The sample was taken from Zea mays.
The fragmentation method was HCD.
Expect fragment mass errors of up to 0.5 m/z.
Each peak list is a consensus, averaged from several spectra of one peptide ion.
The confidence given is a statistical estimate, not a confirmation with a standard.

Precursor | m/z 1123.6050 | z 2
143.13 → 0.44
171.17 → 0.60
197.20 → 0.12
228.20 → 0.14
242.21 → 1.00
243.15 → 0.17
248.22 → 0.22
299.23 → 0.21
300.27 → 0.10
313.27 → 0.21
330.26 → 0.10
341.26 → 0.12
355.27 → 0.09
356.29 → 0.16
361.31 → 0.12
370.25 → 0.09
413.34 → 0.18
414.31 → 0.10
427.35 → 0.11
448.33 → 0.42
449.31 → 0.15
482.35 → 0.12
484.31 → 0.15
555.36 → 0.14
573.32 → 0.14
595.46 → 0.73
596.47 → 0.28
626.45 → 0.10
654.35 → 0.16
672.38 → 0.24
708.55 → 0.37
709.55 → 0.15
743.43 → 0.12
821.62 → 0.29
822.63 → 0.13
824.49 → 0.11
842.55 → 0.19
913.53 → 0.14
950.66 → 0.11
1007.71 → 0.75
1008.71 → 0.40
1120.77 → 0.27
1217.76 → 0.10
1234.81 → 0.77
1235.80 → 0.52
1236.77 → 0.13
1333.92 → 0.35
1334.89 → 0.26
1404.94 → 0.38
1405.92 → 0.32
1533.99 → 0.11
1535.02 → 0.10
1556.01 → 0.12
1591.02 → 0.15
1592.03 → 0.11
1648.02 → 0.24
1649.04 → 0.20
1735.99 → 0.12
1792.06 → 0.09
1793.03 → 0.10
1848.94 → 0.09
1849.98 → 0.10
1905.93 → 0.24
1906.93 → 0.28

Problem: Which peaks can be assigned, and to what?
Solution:
ion	m/z
y2 +TK	248.22
y3 +L	361.31
y4 +S	448.33
y5 +F	595.46
y6 +I	708.55
y7 +L	821.62
y8 +E	950.66
y9 +G	1007.71
y10 +L	1120.77
y11 +N	1234.81
y12 +V	1333.92
y13 +A	1404.94
y14 +E	1533.99
y15 +G	1591.02
y16 +G	1648.02
y18 +GS	1792.06
y19 +G	1848.94
b2 +AV	171.17
b3 +A	242.21
b4 +V	341.26
b11	842.55
b12 +A	913.53
y11-NH3	1217.76
b11-H2O	824.49
a2	143.13
a4	313.27
a5	370.25
a6	427.35
a7	484.31
y4+i	449.31
y5+i	596.47
y6+i	709.55
y7+i	822.63
y9+i	1008.71
y11+i	1235.80
y12+i	1334.89
y13+i	1405.92
y14+i	1535.02
y15+i	1592.03
y16+i	1649.04
y18+i	1793.03
y19+i	1849.98

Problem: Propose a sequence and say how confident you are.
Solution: AVAVGGGSGGEAVNLGELIFSLTK
Assignment confidence: 99%

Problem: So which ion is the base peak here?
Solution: m/z 242.21 is assigned as b3, that is, the first 3 residues (AVA), charge 1+.

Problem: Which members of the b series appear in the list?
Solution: b2, b3, b4, b11 and b12.

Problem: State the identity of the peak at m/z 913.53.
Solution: m/z 913.53 = b12; the first 12 residues (AVAVGGGSGGEA), charge 1+.

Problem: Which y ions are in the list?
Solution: y2, y3, y4, y5, y6, y7, y8, y9, y10, y11, y12, y13, y14, y15, y16, y18 and y19.